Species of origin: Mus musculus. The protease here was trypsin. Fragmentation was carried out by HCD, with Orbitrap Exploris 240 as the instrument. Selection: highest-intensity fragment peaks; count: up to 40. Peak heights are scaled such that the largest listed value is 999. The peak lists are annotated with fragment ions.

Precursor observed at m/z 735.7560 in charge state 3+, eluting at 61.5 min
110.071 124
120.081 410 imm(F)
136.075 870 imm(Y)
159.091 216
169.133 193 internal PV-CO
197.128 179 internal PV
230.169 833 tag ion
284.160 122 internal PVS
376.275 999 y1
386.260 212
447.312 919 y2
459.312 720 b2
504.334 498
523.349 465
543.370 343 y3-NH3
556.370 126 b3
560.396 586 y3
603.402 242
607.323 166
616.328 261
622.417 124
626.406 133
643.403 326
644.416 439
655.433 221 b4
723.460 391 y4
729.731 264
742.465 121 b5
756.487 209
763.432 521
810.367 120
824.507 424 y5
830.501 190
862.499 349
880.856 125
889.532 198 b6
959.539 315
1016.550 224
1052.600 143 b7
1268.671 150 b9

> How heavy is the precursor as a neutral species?
Mass (neutral) 2204.246 Da, computed as (m/z − 1.00728) × 3.

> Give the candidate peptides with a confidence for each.
TK(+229.16)PVSFYTDITYLAK(+229.16)
Reliability: high, 99%

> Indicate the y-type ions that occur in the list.
y1, y2, y3, y4 and y5.